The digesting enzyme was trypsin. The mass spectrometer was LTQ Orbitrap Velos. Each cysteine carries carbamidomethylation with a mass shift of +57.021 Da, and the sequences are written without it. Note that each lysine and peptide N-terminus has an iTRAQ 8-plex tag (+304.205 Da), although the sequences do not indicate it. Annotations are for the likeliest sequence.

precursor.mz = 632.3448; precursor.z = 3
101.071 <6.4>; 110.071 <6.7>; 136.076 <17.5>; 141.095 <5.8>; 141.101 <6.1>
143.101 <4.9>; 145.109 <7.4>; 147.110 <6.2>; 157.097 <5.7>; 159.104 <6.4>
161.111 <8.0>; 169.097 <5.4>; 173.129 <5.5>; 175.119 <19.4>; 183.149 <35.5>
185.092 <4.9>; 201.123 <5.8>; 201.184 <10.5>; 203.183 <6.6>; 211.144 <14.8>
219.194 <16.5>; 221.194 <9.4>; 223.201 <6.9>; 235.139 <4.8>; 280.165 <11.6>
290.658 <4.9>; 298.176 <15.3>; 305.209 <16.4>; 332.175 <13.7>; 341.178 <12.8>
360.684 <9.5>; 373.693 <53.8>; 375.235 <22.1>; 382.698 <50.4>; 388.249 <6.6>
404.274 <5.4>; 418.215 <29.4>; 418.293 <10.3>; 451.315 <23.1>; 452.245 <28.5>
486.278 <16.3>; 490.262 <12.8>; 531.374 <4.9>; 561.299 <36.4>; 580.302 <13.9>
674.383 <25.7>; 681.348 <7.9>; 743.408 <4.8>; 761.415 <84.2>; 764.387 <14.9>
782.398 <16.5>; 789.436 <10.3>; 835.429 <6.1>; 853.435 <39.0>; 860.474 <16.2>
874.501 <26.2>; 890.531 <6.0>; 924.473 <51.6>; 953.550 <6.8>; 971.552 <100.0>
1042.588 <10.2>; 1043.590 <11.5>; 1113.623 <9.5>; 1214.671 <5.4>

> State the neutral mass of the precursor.
Evaluating 3 × (m/z − 1.00728) gives 1894.013 Da.

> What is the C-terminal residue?
Arginine, R.

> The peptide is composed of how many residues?
It contains 15 residues.

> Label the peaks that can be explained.
175.119 = y1 +R, 375.235 = y3 +TV, 490.262 = y4 +D, 561.299 = y5 +A, 674.383 = y6 +L, 761.415 = y7 +S, 874.501 = y8 +L, 971.552 = y9 +P, 486.278 = y9^2, 1042.588 = y10 +A, 1113.623 = y11 +A, 1214.671 = y12 +T, 452.245 = b1 +M[Oxidation], 580.302 = b2 +Q, 681.348 = b3 +T, 782.398 = b4 +T, 853.435 = b5 +A, 924.473 = b6 +A, 743.408 = y7-18, 953.550 = y9-18, 764.387 = b4-18, 789.436 = b5-64, 835.429 = b5-18, 860.474 = b6-64, 141.101 = int AP-28, 169.097 = int AP, 173.129 = int LS-28, 183.149 = int PL-28, 201.123 = int LS, 211.144 = int PL, 280.165 = int PLS-18, 298.176 = int PLS, 101.071 = imm(Q), 1043.590 = y10+i

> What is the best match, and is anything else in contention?
M[Oxidation]QTTAAPLSLADTVR (confident)

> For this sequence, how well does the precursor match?
Referenced to the computed m/z of 632.3452, the error is -0.6 ppm.